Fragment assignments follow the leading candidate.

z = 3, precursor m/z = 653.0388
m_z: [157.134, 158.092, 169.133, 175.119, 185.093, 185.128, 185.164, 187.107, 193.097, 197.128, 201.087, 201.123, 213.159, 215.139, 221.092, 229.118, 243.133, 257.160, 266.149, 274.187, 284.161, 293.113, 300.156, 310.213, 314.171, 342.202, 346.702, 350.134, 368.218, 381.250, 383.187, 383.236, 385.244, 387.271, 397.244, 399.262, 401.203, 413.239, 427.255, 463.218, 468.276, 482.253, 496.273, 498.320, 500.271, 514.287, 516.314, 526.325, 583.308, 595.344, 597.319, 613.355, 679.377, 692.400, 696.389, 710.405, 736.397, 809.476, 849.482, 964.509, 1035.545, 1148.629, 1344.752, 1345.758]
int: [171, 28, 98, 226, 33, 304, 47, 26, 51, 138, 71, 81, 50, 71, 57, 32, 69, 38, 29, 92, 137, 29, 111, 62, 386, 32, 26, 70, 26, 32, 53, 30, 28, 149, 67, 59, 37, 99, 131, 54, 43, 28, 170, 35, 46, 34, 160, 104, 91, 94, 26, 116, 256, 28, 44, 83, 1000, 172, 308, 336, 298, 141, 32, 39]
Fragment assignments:
157.134: a2
158.092: y1-NH3
169.133: internal PV-CO
175.119: y1
185.093: internal SP
185.128: b2
185.164: internal IV-CO
187.107: internal VS
193.097: internal GY-CO
197.128: internal PV
201.087: internal AE
201.123: internal DL-CO
213.159: internal IV
215.139: internal EI-CO
221.092: internal GY
229.118: internal DL
243.133: internal EI
257.160: y2-NH3
266.149: internal VSP-H2O
274.187: y2
284.161: internal VSP
293.113: internal YE
300.156: internal IAD
310.213: internal PVI
314.171: b3
342.202: internal EIV
350.134: internal GYE
381.250: internal PVIA
387.271: y3
397.244: internal IVSP
399.262: a4
413.239: internal AEIV
427.255: b4
463.218: internal LGYE
496.273: internal PVIAD
516.314: y4
526.325: b5
595.344: b6-H2O
613.355: b6
679.377: y5
692.400: b7-H2O
710.405: b7
736.397: y6
809.476: b8
849.482: y7
964.509: y8
1035.545: y9
1148.629: y10
1344.752: y12
1345.758: y12 13C
Leading candidate: LAEIVSPVIADLGYELVR
Probability correct: 0.99
Theoretical neutral mass: 1956.0932 Da; Explained intensity: 92%; Protein: Ribosome maturation factor RimP (rimP, Q5LWL1); Order not fixed by the main ion series: L1-A2

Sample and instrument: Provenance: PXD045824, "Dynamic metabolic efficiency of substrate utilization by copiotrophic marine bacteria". The study covers Alteromonas macleodii and Ruegeria pomeroyi DSS-3. Sample details: strain: DSS-3; material: cells; medium: acetate. Digest: trypsin. Instrument of acquisition: Orbitrap Fusion.